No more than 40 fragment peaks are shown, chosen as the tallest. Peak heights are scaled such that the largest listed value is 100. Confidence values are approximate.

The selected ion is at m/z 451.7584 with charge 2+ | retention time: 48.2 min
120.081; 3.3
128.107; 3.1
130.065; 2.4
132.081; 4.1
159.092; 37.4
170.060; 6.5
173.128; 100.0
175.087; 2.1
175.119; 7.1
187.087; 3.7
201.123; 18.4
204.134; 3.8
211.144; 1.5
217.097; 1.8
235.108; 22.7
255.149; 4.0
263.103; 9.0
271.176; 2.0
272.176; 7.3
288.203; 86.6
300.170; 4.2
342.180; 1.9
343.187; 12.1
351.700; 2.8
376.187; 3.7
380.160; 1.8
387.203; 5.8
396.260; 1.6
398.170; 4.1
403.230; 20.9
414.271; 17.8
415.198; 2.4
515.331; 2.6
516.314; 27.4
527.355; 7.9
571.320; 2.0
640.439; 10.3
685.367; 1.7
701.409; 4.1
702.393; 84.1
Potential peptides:
* SLWLN[+0.9840]IR (98%)
PTMs: deamidation on N5; Molecular formula: C42H67N11O11; Monoisotopic mass: 901.5022 Da; Share of listed intensity explained: 77%; Neutral mass: 901.502 Da; Residues the ladder does not order: S1-L2
Annotation: 173.128 a2, 288.203 y2, 702.393 y5, 159.092 W immonium, 516.314 y4, 403.230 y3, 201.123 b2, 343.187 y5-NH3++, 272.176 int LW-CO, 175.119 y1, 387.203 b3, 300.170 int LW, 351.700 y5++, 415.198 int WLN[+0.9840], 271.176 y2-NH3, 685.367 y5-NH3

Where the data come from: The sample analysed here came from Homo sapiens. The peptides come from proteins digested with trypsin. The fragments were produced by HCD.